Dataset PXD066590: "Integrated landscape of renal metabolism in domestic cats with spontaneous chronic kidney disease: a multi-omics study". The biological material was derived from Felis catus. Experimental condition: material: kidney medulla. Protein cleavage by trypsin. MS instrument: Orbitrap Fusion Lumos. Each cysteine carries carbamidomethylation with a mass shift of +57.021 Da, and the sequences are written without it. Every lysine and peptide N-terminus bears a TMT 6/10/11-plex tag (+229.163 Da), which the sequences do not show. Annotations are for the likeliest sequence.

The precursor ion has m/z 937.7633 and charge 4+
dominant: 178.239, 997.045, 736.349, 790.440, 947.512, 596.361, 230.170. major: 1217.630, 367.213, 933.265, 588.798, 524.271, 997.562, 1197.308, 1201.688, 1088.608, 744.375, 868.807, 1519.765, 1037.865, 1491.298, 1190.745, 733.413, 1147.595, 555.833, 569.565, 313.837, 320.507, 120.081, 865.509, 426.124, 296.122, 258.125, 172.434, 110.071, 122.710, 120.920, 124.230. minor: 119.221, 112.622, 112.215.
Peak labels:
y3 +GYK: 596.361
y4 +H: 733.413
y4^2+: 367.213
y5 +G: 790.440
y8 +GQI: 1088.608
y9 +L: 1201.688
b5: 736.349
b13^2+: 947.512
b14^2+ +V: 997.045
b18^2+: 1217.630
prec-H2O^4+: 933.265
H immonium: 110.071
F immonium: 120.081
tag ion: 230.170
Candidate peptides: {"ASSTCPLTFENVKVPETNILGQIGHGYK": "90%"}
Bonds covered: 9 of 27
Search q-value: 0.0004
Protein match: Short/branched chain specific acyl-CoA dehydrogenase, mitochondrial (ACADSB, A0ABI7X857)
Protein's organism: Felis catus
Observed mass: 3747.024 Da